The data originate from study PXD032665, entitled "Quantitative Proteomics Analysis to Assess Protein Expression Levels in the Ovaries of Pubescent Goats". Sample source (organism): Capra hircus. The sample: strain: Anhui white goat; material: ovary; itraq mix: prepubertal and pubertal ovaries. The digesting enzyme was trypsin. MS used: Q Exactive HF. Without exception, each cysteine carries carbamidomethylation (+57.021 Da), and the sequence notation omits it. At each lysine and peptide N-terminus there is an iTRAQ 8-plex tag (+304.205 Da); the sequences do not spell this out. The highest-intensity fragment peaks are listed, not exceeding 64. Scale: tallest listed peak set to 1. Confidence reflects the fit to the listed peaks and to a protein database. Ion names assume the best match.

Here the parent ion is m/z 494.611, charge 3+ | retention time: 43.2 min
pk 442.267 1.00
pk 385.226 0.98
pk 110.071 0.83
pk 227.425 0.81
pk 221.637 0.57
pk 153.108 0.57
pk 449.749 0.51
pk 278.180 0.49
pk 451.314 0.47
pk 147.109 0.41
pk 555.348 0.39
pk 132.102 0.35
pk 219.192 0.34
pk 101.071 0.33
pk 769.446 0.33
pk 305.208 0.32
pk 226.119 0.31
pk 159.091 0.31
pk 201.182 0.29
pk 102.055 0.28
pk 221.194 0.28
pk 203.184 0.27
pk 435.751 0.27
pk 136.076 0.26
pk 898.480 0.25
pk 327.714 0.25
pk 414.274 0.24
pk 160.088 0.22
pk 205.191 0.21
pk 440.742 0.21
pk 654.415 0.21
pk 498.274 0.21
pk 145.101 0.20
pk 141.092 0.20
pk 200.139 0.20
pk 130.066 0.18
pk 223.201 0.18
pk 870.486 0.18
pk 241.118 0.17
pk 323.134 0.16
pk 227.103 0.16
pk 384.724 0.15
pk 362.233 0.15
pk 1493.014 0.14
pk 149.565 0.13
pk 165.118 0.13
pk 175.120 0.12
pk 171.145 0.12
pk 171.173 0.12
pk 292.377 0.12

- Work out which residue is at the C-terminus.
  L/I = leucine or isoleucine.

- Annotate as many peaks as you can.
  132.102 y1 | 442.267 b1 | 221.637 b1++ | 555.348 b2 | 278.180 b2++ | 654.415 b3 | 327.714 b3++ | 769.446 b4 | 385.226 b4++ | 898.480 b5 | 449.749 b5++ | 498.274 b6++ | 440.742 b5-H2O++ | 414.274 a1 | 226.119 internal PQ | 227.103 internal EP | 101.071 immonium Q | 102.055 immonium E | 110.071 immonium H | 305.208 intact tag

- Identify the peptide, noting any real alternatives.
  HLVDEPQNLI
Estimated probability: 99%

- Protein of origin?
  Albumin (Fragments) (ALB, P85295), residues 28 to 37 (shared; other genes: 2).

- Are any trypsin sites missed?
  Zero.

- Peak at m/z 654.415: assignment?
  m/z 654.415 is identified as b3, representing the first 3 residues (HLV), charge 1+.